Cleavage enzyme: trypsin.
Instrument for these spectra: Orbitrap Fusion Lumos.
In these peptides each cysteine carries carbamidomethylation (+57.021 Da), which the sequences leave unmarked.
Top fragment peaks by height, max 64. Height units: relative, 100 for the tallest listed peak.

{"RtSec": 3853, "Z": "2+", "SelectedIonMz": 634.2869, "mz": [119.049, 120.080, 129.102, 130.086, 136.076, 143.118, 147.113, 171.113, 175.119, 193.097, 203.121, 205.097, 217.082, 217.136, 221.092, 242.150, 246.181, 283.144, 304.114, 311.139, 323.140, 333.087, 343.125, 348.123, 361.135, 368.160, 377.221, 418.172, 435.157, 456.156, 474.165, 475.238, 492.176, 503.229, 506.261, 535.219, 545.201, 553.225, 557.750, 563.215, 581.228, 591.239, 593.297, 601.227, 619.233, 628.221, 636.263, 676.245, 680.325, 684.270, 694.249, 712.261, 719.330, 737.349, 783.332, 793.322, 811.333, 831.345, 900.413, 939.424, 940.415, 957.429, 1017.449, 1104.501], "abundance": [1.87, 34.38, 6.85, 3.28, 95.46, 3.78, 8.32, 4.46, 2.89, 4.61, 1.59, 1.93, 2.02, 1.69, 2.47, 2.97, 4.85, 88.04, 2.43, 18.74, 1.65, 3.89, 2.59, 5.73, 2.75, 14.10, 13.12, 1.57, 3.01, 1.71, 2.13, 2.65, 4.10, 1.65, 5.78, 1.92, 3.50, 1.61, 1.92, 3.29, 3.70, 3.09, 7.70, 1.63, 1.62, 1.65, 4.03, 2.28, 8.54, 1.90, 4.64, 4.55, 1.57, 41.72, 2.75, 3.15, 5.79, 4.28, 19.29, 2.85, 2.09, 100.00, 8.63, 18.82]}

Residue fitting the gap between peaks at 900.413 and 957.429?
The observed gap, 57.016, agrees with the residue mass of glycine (G), 57.021.

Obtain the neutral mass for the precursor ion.
Mass (neutral) 1266.559 Da, computed as (m/z − 1.00728) × 2.

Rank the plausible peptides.
YFGYGSSEMVK [99%]

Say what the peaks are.
147.113: y1
246.181: y2
377.221: y3
506.261: y4
593.297: y5
680.325: y6
737.349: y7
900.413: y8
957.429: y9
1104.501: y10
311.139: b2
368.160: b3
129.102: y1-H2O
130.086: y1-NH3
939.424: y9-H2O
940.415: y9-NH3
283.144: a2
193.097: internal-GY-CO
205.097: internal-FG
217.082: internal-SE
221.092: internal-GY
304.114: internal-SSE
348.123: internal-SEM
361.135: internal-GSSE
435.157: internal-SSEM
120.080: immonium F
136.076: immonium Y

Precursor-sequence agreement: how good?
The calculated m/z equals 634.2868; accordingly, the error equals +0.1 ppm.

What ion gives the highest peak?
Ion: y9. m/z: 957.429. Corresponds to the last 9 residues (GYGSSEMVK), charge 1+.

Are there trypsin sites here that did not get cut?
None.

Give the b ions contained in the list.
b2 and b3.